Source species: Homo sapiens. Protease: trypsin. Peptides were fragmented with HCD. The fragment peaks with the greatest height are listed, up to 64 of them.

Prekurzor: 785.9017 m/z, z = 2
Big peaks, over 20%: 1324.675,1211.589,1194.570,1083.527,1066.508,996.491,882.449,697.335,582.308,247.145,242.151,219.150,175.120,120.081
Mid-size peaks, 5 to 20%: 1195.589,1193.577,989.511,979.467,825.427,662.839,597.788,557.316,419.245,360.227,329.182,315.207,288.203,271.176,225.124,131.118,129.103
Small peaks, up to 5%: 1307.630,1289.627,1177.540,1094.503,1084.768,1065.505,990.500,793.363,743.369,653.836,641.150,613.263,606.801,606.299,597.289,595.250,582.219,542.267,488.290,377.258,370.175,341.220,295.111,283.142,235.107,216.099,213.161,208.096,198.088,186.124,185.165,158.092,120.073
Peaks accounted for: 175.120: y1+, 288.203: y2+, 419.245: y3+, 582.308: y4+, 697.335: y5+, 825.427: y6+, 882.449: y7+, 996.491: y8+, 1083.527: y9+, 542.267: y9++, 1211.589: y10+, 606.299: y10++, 1324.675: y11+, 662.839: y11++, 247.145: b2+, 360.227: b3+, 488.290: b4+, 989.511: b9+, 158.092: y1-NH3+, 271.176: y2-NH3+, 979.467: y8-NH3+, 1065.505: y9-H2O+, 1066.508: y9-NH3+, 1193.577: y10-H2O+, 1194.570: y10-NH3+, 597.289: y10-H2O++, 597.788: y10-NH3++, 1307.630: y11-NH3+, 653.836: y11-H2O++, 557.316: b5-H2O+, 219.150: a2+, 185.165: internal VL-CO, 186.124: internal GK, 198.088: internal QS-H2O, 213.161: internal VL, 216.099: internal QS, 242.151: internal LQ, 295.111: internal YM, 329.182: internal LQS, 341.220: internal VLQ, 120.081: F immonium, 606.801: y10++ iso1
Candidates, best first:
1) FVLQSNGKDYMIR - 0.90
Modified residues: none
Calculated monoisotopic mass: 1569.7973 Da
Precursor error: -5.4 ppm
Intensity explained: 92%
From protein: Ferredoxin-fold anticodon-binding domain-containing protein 1 (FDXACB1, Q9BRP7)
Position in protein: 439-451
Residues whose order the peaks leave open: F1-V2